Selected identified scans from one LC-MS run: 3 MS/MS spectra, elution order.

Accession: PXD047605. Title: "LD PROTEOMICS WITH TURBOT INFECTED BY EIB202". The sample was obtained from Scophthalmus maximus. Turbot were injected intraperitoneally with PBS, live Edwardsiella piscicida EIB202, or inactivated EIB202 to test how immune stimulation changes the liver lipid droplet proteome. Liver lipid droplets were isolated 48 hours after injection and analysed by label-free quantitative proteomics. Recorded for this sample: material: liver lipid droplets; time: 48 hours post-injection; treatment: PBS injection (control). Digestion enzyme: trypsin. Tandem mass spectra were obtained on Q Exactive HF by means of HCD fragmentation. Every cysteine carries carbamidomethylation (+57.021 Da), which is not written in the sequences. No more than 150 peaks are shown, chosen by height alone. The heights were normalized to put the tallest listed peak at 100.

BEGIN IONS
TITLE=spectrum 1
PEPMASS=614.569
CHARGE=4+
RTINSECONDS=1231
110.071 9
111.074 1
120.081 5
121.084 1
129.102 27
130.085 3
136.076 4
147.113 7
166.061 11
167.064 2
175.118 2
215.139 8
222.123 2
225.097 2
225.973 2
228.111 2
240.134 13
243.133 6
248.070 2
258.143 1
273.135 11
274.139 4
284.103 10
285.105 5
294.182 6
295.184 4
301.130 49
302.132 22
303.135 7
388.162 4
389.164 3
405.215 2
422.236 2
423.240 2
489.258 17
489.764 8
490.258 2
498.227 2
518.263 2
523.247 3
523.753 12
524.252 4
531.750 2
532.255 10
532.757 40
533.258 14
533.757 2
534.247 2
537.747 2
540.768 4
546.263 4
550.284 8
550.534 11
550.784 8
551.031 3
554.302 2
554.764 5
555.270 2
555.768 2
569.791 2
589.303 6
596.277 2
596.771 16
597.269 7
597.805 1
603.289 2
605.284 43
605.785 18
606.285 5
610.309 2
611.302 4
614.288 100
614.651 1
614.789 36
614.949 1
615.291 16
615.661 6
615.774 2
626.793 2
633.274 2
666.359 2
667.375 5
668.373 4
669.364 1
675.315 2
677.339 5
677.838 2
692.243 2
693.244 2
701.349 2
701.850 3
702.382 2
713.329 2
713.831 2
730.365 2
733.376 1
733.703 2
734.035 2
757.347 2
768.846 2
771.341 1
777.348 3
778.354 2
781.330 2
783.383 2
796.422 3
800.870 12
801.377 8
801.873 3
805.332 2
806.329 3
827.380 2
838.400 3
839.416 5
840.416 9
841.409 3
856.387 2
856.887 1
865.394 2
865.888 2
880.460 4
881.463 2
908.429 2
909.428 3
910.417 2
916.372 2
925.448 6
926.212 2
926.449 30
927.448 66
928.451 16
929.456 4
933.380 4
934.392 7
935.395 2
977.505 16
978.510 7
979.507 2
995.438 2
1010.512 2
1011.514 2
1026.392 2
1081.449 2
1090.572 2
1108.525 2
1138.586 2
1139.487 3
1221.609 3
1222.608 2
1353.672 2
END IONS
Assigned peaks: y1 175.12, y4 554.30, y5 667.38, y6 796.42, y8 1010.51, y9 1138.59, y9^2 569.79, y11 1353.67, y11^2 677.34, y12^2 757.35, y13^2 800.87, y13^3 534.25, y14^2 865.39, b4^2 243.13, y14-H2O^2 856.39, precursor-NH3^4 610.31, Imm-H 110.07, Imm-H 13C 111.07, y5 13C 668.37, y11^2 13C 677.84, y13^2 13C 801.38, y13^2 13C2 801.87, y14-H2O^2 13C 856.89, y14^2 13C 865.89, y8 13C 1011.51
Best hit: KVEQKIESCSQQDVELHIER - 90%
Monoisotopic mass: 2454.2173 Da
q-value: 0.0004

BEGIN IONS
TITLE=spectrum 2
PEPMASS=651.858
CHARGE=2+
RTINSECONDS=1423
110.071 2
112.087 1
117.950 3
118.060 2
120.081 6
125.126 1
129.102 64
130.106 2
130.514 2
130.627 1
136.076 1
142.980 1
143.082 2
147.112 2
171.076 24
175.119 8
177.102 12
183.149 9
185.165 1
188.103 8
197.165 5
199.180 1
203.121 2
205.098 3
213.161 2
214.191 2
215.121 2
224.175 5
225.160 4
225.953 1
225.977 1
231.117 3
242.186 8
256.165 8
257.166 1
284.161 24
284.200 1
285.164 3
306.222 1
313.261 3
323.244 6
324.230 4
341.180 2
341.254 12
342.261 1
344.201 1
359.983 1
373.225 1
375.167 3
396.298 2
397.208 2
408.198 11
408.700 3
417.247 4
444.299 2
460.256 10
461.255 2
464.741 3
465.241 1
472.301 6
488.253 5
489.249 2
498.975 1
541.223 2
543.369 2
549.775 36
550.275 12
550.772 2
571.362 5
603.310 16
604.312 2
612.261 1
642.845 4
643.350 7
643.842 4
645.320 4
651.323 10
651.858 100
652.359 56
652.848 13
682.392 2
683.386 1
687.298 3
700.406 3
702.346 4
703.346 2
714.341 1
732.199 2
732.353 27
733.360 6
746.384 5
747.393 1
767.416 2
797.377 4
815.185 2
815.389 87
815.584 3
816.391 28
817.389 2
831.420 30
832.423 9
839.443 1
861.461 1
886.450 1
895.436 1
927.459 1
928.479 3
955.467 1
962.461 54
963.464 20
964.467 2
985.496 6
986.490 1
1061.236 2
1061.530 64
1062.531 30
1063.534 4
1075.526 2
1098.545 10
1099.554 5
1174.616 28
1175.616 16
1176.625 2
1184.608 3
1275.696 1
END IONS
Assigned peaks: y1 175.12, y3 417.25, y5 603.31, y6 732.35, y7 831.42, y8 962.46, y9 1061.53, y10 1174.62, b2 242.19, b3 341.25, b5 571.36, b6 700.41, y6-H2O 714.34, b2-H2O 224.18, b2-NH3 225.16, b3-H2O 323.24, b3-NH3 324.23, b6-H2O 682.39, b6-NH3 683.39, a2 214.19, a3 313.26, a5 543.37, precursor-NH3^2 643.35, precursor^2 651.86, int(LV-CO) 185.17, int(VM-CO) 203.12, int(LV) 213.16, int(VM) 231.12, int(LVM) 344.20, Imm-R-NH3 112.09, b3 13C 342.26, y5 13C 604.31, precursor^2 13C 652.36, y6 13C 733.36, y7 13C 832.42, y8 13C 963.46, y8 13C2 964.47, y9 13C 1062.53, y9 13C2 1063.53, y10 13C 1175.62, y10 13C2 1176.63
Best hit: KLVMVEGELER - 99%
Monoisotopic mass: 1301.7013 Da
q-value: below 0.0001

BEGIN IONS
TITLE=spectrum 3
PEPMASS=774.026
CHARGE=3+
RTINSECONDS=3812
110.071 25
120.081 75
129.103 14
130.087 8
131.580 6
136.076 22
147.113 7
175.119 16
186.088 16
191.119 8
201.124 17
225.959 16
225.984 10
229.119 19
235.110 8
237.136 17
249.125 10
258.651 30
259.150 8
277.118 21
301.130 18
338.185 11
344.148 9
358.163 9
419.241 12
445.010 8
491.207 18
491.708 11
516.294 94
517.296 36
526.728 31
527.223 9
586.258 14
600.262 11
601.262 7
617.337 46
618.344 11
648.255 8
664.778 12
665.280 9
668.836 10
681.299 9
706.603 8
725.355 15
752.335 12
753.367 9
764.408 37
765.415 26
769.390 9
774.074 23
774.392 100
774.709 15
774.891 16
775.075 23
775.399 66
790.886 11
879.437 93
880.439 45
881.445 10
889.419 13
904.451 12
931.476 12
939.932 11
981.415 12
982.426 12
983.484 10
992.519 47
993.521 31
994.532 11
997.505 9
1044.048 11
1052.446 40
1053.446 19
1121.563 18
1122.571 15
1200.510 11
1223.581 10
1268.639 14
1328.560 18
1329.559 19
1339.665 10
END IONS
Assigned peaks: y1 175.12, y3 419.24, y4 516.29, y4^2 258.65, y5 617.34, y6 764.41, y7 879.44, y8 992.52, y9 1121.56, y10 1268.64, y11 1339.67, y16^2 904.45, b2 301.13, b9 981.42, b9^2 491.21, b10 1052.45, b10^2 526.73, b11^2 600.26, b12 1328.56, b12^2 664.78, y12-H2O^2 725.36, int(GQ) 186.09, int(ID-CO) 201.12, int(ID) 229.12, int(FT) 249.13, int(FE) 277.12, int(EID) 358.16, Imm-H 110.07, Imm-F 120.08, Imm-Y 136.08, y4^2 13C 259.15, b9^2 13C 491.71, y4 13C 517.30, y5 13C 618.34, b12^2 13C 665.28, y6 13C 765.42, y7 13C 880.44, y7 13C2 881.45, b9 13C 982.43, y8 13C 993.52, y8 13C2 994.53, b10 13C 1053.45, y9 13C 1122.57, b12 13C 1329.56
Best hit: YHPDGPEGQAFEIDFTPPFR - 99%
Monoisotopic mass: 2319.0596 Da
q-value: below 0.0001